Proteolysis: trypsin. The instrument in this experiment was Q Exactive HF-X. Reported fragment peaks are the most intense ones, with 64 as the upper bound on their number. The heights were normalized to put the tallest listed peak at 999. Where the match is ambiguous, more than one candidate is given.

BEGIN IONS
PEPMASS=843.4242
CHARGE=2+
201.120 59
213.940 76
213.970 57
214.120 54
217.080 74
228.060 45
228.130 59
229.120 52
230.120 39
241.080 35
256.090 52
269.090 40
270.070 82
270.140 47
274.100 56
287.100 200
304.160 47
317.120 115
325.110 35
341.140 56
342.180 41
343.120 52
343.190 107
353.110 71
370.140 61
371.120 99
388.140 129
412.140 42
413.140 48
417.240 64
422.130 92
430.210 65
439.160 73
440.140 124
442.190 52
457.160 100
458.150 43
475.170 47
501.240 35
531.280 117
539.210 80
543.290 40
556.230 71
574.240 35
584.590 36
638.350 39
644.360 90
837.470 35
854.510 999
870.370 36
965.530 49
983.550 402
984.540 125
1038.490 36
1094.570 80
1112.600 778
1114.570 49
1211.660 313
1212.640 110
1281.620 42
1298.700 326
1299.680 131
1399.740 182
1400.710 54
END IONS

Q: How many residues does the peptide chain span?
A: It contains 15 residues.

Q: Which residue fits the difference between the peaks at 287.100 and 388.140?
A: Gap: 101.040 | Match: threonine (T) | Residue mass: 101.048

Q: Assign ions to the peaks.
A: 854.510 y7; 1112.600 y9; 983.550 y8; 1298.700 y11; 1211.660 y10; 287.100 b3; 1399.740 y12; 388.140 b4; 531.280 y4; 457.160 b5-H2O; 371.120 b4-NH3; 644.360 y5; 270.070 b3-NH3; 1094.570 y9-H2O; 217.080 int(DT); 556.230 b6-H2O; 417.240 y3; 370.140 b4-H2O; 274.100 int(GDT); 256.090 int(GDT-H2O); 965.530 y8-H2O; 304.160 y2; 475.170 b5; 458.150 b5-NH3; 269.090 b3-H2O; 574.240 b6; 837.470 y7-NH3

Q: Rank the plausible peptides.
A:
#1 NGDTSVEEPLLNLER | 99%

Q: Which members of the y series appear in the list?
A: y2, y3, y4, y5, y7, y8, y9, y10, y11 and y12.

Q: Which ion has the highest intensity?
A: The ion y7 accounts for m/z 854.510: the last 7 residues (PLLNLER), charge 1+.

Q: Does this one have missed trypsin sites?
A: No missed sites.